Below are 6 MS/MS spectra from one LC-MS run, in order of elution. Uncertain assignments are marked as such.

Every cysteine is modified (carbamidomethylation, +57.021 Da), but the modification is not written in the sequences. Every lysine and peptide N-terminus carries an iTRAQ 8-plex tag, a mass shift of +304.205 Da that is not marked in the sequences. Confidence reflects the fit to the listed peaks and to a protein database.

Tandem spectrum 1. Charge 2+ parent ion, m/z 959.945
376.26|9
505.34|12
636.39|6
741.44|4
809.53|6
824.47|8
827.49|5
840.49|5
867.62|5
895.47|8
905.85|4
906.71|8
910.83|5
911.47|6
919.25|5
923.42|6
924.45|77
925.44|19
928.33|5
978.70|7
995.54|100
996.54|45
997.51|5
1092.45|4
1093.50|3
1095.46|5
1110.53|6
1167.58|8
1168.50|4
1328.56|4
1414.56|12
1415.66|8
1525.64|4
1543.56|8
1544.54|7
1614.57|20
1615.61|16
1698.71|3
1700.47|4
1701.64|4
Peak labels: y5 at 636.39 | y7 +ST at 824.47 | y9 +GN at 995.54 | y10 +N(+0.98) at 1110.53 | y11 +G at 1167.58 | y13 +SC at 1414.56 | y14 +E at 1543.56 | b1 +A at 376.26 | b2 +E at 505.34 | b5 +SCG at 809.53 | b6 +N(+0.98) at 924.45 | b8 +GN at 1095.46 | y10-H2O at 1092.45 | y14-H2O at 1525.64 | b13-NH3 at 1614.57 | b6 isotope at 925.44 | y9 isotope at 996.54 | y11 isotope at 1168.50 | y13 isotope at 1415.66 | y14 isotope at 1544.54 | b13-NH3 isotope at 1615.61
Matches:
- AESCGN(+0.98)GNSTGYQIR (high, 95%)
Modifications: deamidation on N6
Share of listed intensity explained: 80%
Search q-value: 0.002
Protein match: ATP-dependent DNA/RNA helicase DHX36 (Dhx36, D4A2Z8)

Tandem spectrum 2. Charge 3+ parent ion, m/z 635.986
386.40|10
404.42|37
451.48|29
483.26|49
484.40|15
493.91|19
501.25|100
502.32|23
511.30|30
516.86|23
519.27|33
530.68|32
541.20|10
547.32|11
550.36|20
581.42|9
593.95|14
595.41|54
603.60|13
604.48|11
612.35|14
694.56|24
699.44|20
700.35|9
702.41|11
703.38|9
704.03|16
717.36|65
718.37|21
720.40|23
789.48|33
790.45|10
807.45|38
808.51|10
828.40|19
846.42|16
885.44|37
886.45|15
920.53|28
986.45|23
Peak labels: -
Matches: none found

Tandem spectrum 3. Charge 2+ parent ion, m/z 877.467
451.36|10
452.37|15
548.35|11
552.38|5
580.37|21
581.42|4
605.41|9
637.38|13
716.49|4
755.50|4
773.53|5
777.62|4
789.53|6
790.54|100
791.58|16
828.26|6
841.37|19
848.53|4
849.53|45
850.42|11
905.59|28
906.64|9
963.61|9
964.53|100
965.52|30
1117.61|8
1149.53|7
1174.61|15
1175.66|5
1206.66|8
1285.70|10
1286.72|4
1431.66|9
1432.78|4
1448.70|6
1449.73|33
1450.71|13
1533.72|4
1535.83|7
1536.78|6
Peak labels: y1 +K at 451.36 | y2 +P at 548.35 | y3 +G at 605.41 | y5 +GQ at 790.54 | y6 +N(+0.98) at 905.59 | y8 +PD at 1117.61 | y9 +G at 1174.61 | b1 +F at 452.37 | b2 +Q at 580.37 | b3 +G at 637.38 | b5 +PD at 849.53 | b6 +N(+0.98) at 964.53 | b8 +GQ at 1149.53 | b9 +G at 1206.66 | y5-NH3 at 773.53 | a2 at 552.38 | y10-NH3 or b10-H2O at 1285.70 | b2 isotope at 581.42 | y5 isotope at 791.58 | b5 isotope at 850.42 | y6 isotope at 906.64 | b6 isotope at 965.52 | y9 isotope at 1175.66
Matches:
- FQGPDN(+0.98)GQGPK (very high, 98%)
Modifications: deamidation on N6
Share of listed intensity explained: 77%
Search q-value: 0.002
Protein match: Thioredoxin-like protein 1 (Txnl1, Q920J4)

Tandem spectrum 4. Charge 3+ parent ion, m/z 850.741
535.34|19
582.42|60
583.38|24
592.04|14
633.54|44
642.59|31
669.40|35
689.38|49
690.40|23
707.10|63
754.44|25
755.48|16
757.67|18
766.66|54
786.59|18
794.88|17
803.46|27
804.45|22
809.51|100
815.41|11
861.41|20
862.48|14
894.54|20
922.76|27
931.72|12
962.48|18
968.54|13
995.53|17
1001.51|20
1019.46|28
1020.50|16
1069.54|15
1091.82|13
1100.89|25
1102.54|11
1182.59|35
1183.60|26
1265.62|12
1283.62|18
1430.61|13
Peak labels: y5 at 689.38 | y6 +D at 804.45 | y7 +G at 861.41 | y8 +T at 962.48 | y9 +G at 1019.46 | b3 +SYN at 669.40 | b6 +PSD at 968.54 | b7 +T at 1069.54 | b7++ at 535.34 | b8 +I at 1182.59 | b8++ at 592.04 | b9 +T at 1283.62 | b9++ at 642.59 | b10 +F at 1430.61 | b11++ +T at 766.66 | b12++ +G at 794.88 | b15++ +TGD at 931.72 | y9-H2O at 1001.51 | y10-H2O at 1102.54 | b9-H2O at 1265.62 | b10-H2O++ at 707.10 | y5 isotope at 690.40 | y7 isotope at 862.48 | y9 isotope at 1020.50 | b8 isotope at 1183.60
Matches:
- SYNPSDTITFTGTGDP(+15.99)QLCR (moderate, 70%)

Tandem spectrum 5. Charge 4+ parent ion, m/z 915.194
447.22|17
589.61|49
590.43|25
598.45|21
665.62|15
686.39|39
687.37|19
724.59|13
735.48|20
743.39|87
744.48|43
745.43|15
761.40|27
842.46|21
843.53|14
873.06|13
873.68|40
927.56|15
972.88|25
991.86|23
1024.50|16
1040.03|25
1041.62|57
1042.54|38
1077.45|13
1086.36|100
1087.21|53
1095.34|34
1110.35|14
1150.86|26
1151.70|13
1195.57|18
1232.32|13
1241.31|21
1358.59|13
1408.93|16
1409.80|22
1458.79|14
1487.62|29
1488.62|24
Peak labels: y7 at 686.39 | y8 +G at 743.39 | y9 +V at 842.46 | y23++ at 1086.36 | y23+++ at 724.59 | y24++ +E at 1150.86 | y25++ +Y at 1232.32 | b5 at 927.56 | b8 +NPG at 1195.57 | b8++ at 598.45 | b9 +Y at 1358.59 | b10 +E at 1487.62 | b17++ at 1110.35 | b24++ at 1408.93 | b6-NH3 at 1024.50 | b16++ or b6 at 1041.62 | y7 isotope at 687.37 | y8 isotope at 744.48 | y9 isotope at 843.53 | b10 isotope at 1488.62
Matches:
- CFSIDNPGYEPEVVAVHPGGDTVAVGGSD(-18.01)GNVR (very low, 15%)
- CFSIDNPGYEPEVVAVHPGGDTVAVGGS(-18.01)DGNVR (very low, 15%)
Localization is not certain.

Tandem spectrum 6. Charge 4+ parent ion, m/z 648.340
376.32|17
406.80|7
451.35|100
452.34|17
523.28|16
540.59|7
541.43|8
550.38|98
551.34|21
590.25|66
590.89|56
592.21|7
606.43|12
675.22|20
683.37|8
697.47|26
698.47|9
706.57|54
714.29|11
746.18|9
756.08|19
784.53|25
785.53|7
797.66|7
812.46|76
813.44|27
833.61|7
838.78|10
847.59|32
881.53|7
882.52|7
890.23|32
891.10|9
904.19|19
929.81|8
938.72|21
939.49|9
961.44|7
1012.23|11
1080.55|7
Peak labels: y1 +K at 451.35 | y2 +V at 550.38 | y3 +F at 697.47 | y4 +S at 784.53 | y10++ at 706.57 | y11++ +V at 756.08 | y14++ +PGN at 890.23 | b1 +A at 376.32 | b2 +F at 523.28 | b3 +C at 683.37 | b4 +E at 812.46 | b4++ at 406.80 | b7 +PGN at 1080.55 | b13++ at 847.59 | b14++ +L at 904.19 | b15-H2O++ at 938.72 | b16-H2O++ at 1012.23 | y1 isotope at 452.34 | y2 isotope at 551.34 | y3 isotope at 698.47 | y4 isotope at 785.53 | b4 isotope at 813.44
Matches:
- AFCEPGNVENN(+0.98)GVLSFVK (moderate, 75%)
- AFCEPGNVEN(+0.98)NGVLSFVK (very low, 15%)
Protein match: Tyrosine--tRNA ligase, cytoplasmic (Yars1, Q4KM49)

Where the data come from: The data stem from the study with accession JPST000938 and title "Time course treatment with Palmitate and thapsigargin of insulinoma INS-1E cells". The specimen is from Rattus rattus. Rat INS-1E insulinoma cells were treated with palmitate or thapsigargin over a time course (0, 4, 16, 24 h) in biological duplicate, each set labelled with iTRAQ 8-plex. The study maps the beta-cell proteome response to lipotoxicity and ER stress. Sample conditions: material: INS-1E insulinoma cells; strain: INS-1E. Digestion enzyme: trypsin. For these measurements the instrument was LTQ Orbitrap Velos and fragmentation was done by CID. Fragments were measured at unit resolution, so match them within 0.5 m/z.